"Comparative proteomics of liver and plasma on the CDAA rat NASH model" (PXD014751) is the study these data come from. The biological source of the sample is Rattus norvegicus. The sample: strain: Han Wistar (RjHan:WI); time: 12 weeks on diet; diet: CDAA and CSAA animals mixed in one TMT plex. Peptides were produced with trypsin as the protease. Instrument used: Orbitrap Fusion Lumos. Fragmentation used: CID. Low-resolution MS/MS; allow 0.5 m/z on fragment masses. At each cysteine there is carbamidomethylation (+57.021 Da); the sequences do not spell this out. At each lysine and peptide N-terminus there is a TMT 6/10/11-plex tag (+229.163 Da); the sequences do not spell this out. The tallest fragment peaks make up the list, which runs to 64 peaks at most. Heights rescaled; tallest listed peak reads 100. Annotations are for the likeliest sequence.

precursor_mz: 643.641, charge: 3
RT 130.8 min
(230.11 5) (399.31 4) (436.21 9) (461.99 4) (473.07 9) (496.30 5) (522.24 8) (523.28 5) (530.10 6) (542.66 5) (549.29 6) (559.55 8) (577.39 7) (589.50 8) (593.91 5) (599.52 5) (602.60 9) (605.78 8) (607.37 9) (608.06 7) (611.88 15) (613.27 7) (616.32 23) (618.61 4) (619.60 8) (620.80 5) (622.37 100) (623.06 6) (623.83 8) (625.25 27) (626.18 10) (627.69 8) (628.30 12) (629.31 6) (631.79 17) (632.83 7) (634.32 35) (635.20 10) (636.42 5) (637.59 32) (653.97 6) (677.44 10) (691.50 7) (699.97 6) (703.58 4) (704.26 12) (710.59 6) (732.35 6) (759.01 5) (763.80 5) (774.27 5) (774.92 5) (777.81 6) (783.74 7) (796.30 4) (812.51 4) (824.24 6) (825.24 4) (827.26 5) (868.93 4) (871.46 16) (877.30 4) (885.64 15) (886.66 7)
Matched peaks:
522.24: y4
871.46: y7 +PHD
436.21: y7++
677.44: b4
704.26: b10++
Top hit: NGEFFM[+15.9949]SPHDFVTR (99%)
Calculated mass: 1927.9090 Da; Intensity explained: 9%; Neutral mass: 1927.901 Da